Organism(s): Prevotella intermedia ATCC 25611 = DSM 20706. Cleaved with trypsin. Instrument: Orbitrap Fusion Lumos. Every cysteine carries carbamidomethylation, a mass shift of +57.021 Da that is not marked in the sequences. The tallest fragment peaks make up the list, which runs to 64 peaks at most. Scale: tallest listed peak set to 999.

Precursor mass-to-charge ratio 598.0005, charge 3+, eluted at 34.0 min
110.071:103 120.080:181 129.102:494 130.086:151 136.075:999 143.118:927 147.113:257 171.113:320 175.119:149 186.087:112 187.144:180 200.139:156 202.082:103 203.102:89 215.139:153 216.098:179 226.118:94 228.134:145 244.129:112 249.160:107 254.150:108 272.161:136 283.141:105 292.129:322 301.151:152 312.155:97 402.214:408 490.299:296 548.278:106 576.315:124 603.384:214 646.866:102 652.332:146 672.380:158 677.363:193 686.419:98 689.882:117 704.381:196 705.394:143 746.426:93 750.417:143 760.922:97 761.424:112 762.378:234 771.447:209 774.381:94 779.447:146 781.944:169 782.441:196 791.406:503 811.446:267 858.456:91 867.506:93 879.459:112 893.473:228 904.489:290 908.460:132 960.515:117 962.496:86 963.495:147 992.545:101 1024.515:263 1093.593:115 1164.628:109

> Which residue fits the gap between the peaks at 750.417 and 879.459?
Spacing 129.042 -> glutamate (E), residue mass 129.043.

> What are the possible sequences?
GLTLDKATLEM(ox)LGSAKK
P(correct): 0.99

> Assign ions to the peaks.
y1-H2O (129.102), y1-NH3 (130.086), a2 (143.118), y1 (147.113), b2 (171.113), GSA internal (216.098), b3-H2O (254.150), b3 (272.161), y5 (490.299), y6 (603.384), y12++ (646.866), y13-CH4SO++ (672.380), y7-CH4SO (686.419), y13++ (704.381), y7 (750.417), y14++ (760.922), y14++ isotope (761.424), y15-CH4SO++ (779.447), b8-H2O (782.441), y15++ (811.446), y8 (879.459), y9 (992.545), y10 (1093.593), y11 (1164.628)

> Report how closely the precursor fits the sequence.
The theoretical value, m/z 598.0010, yields a relative error of -0.8 ppm.

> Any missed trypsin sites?
2; cleavage was missed after K6 and K16.

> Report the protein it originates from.
Chaperonin GroEL (groL, A0A246EU22), residues 306 to 322; it is shared, with other genes numbering 1.